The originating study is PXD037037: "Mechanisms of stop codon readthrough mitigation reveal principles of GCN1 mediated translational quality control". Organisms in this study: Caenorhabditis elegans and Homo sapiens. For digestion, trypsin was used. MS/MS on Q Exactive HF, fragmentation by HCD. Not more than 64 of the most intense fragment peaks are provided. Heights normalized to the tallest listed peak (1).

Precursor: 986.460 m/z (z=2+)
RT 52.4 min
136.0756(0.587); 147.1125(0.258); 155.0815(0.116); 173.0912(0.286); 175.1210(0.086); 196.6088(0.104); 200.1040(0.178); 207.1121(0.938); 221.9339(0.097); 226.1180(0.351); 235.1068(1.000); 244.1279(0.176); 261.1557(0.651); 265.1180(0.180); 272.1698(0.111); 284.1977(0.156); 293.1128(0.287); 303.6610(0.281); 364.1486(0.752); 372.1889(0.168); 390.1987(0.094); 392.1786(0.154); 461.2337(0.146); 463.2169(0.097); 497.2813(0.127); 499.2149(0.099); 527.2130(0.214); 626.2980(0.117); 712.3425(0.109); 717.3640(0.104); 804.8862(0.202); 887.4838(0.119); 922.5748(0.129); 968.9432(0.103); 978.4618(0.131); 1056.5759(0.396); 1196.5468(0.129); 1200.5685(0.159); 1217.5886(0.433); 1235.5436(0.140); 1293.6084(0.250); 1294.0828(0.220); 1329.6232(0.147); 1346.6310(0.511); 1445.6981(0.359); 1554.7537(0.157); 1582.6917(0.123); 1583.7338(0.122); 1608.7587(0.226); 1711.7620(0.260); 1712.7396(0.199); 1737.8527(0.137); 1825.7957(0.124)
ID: not identified
Observed mass: 1970.905 Da